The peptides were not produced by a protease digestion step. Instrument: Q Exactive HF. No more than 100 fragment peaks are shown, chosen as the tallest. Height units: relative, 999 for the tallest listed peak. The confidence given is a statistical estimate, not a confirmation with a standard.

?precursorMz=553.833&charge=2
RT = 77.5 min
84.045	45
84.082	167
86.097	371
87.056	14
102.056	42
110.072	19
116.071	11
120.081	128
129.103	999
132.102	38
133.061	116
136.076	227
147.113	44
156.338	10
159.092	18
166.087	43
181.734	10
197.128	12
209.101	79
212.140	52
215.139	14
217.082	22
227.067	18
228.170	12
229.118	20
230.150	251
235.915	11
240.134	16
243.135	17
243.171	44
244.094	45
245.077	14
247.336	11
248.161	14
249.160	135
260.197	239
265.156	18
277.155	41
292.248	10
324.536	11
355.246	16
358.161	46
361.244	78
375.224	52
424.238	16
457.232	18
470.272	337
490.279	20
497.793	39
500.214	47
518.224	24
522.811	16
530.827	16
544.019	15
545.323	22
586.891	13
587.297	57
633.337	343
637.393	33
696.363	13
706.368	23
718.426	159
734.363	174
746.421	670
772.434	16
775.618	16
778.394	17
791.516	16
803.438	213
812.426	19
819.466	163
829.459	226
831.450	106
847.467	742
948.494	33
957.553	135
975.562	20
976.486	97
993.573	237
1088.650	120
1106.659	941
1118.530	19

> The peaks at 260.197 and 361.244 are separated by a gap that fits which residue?
The peaks are 101.047 apart, matching threonine (T) with residue mass 101.048.

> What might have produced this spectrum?
RVVDYLTKL - secure, 99%

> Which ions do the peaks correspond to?
84.082 -> imm K-NH3, 86.097 -> imm L/I, 132.102 -> y1, 136.076 -> imm Y, 197.128 -> internal-LT-H2O, 212.140 -> internal-TK-H2O, 215.139 -> internal-LT, 230.150 -> internal-TK, 243.171 -> y2-NH3, 249.160 -> internal-YL-CO, 260.197 -> y2, 277.155 -> internal-YL, 355.246 -> b3, 361.244 -> y3, 424.238 -> b7 2+, 470.272 -> b4, 545.323 -> precursor-NH3 2+, 633.337 -> b5, 637.393 -> y5, 718.426 -> a6, 746.421 -> b6, 829.459 -> b7-H2O, 847.467 -> b7, 957.553 -> b8-H2O, 975.562 -> b8, 1106.659 -> precursor

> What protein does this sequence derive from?
5'-nucleotidase domain-containing protein 1 (NT5DC1, Q5TFE4), residues 141 to 149.

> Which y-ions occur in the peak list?
y1, y2, y3 and y5.